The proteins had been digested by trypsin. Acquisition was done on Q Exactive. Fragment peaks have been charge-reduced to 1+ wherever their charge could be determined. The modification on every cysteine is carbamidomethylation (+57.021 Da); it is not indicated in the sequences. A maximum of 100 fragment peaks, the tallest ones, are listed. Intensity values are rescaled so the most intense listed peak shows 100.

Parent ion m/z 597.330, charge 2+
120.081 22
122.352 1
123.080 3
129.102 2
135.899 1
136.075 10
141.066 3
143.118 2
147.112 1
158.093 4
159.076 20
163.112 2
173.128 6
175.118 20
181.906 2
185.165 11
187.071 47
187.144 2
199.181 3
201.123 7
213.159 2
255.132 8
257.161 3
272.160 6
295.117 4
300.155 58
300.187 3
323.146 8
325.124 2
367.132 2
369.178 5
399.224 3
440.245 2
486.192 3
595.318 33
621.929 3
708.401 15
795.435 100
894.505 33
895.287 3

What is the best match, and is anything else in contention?
DALVSLGYTVR (prob. 99%)

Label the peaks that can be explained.
Y immonium 136.075, y1-17 158.093, a2 159.076, SL-28 internal 173.128, y1 175.118, LV-28 internal 185.165, b2 187.071, SL internal 201.123, LV internal 213.159, y2-17 257.161, a3 272.160, b3 300.155, b4 399.224, y5 595.318, y6 708.401, y7 795.435, y8 894.505

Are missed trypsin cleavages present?
Missed cleavages: none.

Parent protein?
Low amplitude and bright protein LabA (labA, Q31LZ8), residues 65 to 75.

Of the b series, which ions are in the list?
b2, b3 and b4.